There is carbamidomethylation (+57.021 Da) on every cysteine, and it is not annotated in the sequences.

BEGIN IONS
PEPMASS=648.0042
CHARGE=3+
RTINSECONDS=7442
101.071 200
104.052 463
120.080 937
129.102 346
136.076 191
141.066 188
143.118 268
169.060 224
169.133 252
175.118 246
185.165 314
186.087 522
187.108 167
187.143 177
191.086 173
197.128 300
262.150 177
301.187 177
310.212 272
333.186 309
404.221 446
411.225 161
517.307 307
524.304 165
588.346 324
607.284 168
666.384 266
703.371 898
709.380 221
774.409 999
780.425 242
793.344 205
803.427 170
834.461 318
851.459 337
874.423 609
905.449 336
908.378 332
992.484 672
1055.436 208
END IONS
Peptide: ANPVVDLAAVSMADALAASR
Probability: 0.99
Mods: none; Molecular formula: C82H140N24O28S; Bond coverage: 14 of 19; Observed mass: 1940.991 Da
Assignments:
* 774.41 = y8
* 703.37 = y7
* 992.48 = y10
* 186.09 = b2
* 104.05 = immonium M
* 404.22 = y4
* 851.46 = b9
* 905.45 = y9
* 588.35 = y6
* 333.19 = y3
* 517.31 = y5
* 197.13 = int(PV)
* 169.13 = int(PV-28)
* 175.12 = y1
* 780.43 = b8
* 169.06 = b2-17
* 709.38 = b7
* 262.15 = y2
* 187.11 = int(VS)
* 524.30 = int(PVVDL)
* 411.23 = int(PVVD)
Another precursor seems to contribute: MTTDLLTLFDADEATMR (3+), giving y5 607.28, y7 793.34, y8 908.38, y9 1055.44

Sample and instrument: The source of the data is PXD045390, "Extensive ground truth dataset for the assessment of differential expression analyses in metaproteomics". Digestion of the proteins employed trypsin. The instrument in this experiment was Orbitrap Exploris 480; ions were fragmented by HCD.